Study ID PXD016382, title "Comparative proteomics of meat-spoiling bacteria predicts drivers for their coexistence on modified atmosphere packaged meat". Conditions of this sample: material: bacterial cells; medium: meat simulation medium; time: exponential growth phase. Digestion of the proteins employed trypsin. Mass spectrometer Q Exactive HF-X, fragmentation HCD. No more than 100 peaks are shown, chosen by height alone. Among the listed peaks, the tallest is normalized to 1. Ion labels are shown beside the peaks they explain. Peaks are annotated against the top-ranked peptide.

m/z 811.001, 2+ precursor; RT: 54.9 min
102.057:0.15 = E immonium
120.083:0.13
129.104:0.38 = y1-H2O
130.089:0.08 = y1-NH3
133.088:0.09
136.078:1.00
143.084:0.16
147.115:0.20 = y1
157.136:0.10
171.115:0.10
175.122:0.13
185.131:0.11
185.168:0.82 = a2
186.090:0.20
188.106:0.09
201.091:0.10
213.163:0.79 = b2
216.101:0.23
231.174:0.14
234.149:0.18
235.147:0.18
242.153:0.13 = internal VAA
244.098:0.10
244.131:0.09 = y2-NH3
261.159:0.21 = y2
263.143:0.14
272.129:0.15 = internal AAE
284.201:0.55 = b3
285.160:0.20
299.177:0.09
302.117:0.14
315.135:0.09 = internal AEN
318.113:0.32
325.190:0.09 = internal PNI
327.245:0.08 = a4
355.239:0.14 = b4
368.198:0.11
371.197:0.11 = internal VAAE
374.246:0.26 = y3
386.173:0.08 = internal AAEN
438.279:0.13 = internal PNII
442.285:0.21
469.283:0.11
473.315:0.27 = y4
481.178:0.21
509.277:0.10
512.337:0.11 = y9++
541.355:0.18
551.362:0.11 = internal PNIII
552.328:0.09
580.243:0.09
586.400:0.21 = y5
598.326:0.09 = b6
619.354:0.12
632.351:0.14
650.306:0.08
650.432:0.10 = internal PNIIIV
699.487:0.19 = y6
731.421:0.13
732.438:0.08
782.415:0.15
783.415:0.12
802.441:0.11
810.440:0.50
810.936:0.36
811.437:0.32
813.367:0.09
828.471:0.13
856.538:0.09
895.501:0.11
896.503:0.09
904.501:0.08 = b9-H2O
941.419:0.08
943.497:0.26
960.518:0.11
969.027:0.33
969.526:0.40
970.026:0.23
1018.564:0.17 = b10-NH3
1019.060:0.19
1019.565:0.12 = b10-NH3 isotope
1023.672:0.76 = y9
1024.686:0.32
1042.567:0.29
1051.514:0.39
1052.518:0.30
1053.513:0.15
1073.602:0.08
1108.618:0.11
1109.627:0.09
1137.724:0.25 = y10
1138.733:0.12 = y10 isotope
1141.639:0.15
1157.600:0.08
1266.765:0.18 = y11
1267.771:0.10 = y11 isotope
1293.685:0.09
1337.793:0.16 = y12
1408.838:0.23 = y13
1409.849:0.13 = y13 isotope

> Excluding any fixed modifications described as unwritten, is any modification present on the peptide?
Modifications to report: none.

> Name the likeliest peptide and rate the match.
IVAAENPNIIIVLNK
Confidence in the match: 99%
Lower-ranked matches: none

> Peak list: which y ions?
y1, y2, y3, y4, y5, y6, y9, y10, y11, y12 and y13.

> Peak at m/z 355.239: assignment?
That's b4 at m/z 355.239, in other words the first 4 residues (IVAA), charge 1+.